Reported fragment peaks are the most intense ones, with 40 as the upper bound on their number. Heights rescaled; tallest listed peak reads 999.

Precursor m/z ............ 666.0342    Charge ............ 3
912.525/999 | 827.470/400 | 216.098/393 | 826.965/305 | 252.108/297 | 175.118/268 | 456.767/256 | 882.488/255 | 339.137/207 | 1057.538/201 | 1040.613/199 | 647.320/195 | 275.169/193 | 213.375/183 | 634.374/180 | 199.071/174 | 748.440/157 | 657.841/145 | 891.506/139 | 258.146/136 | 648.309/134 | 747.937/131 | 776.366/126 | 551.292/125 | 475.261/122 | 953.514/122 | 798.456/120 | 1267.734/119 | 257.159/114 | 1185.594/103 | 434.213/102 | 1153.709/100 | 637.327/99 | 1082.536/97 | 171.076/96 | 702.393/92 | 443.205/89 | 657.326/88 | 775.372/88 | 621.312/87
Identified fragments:
175.118 → y1
475.261 → y4
702.393 → y6
912.525 → y8
456.767 → y8^2+
1040.613 → y9
1153.709 → y10
1267.734 → y11
634.374 → y11^2+
747.937 → y13^2+
798.456 → y14^2+
826.965 → y15^2+
216.098 → b2
882.488 → y16-NH3^2+
199.071 → b2-NH3
257.159 → internal-QK
748.440 → y13^2+ isotope
827.470 → y15^2+ isotope
Candidate peptides: {"TNQGTNINLKPIVQKGDR": 0.99}
Elemental formula: C84H146N28O28 | Calculated mass: 1995.0861 Da | Error: -2.7 ppm | Share of listed intensity explained: 59% | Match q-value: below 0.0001

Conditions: Taxon: Maribacter sp. MAR_2009_72. Sample conditions: strain: MAR_2009_72 (DSM 29384); material: cells; medium: HaHa_100V with 0.3 g/L casamino acids; treatment: galactose; dose: 2 g/L; time: harvest at OD600 0.25. Proteins were cut into peptides with trypsin. Run on Q Exactive HF, fragmented with HCD.